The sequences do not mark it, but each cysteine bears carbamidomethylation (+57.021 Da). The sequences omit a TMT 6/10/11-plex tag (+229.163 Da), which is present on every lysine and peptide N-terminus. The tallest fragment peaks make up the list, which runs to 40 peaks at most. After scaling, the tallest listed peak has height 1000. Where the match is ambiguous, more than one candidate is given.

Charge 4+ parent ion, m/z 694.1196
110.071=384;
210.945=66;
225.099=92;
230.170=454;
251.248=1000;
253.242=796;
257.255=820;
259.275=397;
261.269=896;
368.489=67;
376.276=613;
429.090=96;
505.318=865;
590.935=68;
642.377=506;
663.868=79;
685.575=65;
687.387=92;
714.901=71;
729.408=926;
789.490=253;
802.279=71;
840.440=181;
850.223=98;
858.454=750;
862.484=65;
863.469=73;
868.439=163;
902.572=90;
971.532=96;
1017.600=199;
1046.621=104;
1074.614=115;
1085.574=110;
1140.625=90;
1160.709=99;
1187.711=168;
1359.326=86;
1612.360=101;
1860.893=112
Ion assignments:
y1	376.276
y2	505.318
y3	642.377
y4	729.408
y5	858.454
y6	971.532
y7	1085.574
b3	789.490
b4	902.572
b5	1017.600
b6	1074.614
b7	1187.711
b9++	687.387
y5-H2O	840.440
a6	1046.621
int SH	225.099
immonium H	110.071
intact tag	230.170
Possible peptides:
* KSDIN(deam)GIADNNSNLESHEK: confident
Theoretical neutral mass: 2772.4499 Da
Precursor error: -0.2 ppm
Explained intensity: 53%
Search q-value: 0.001
Taxon: Mytilus galloprovincialis
Measured neutral mass: 2772.449 Da

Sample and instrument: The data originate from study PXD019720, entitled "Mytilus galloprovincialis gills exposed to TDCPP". Organism(s): Mytilus galloprovincialis. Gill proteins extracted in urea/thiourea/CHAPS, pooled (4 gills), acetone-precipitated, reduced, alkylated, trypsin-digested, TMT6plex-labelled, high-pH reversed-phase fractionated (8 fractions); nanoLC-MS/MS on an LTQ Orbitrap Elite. Sample details: run type: fraction series; material: gills; mixed conditions: control, solvent control (acetone) and TDCPP 10 µg/L at 7 and 28 days; extract: high pH reversed-phase peptide fraction; fraction: fraction 3. Digest: trypsin. MS/MS acquired on LTQ Orbitrap Elite.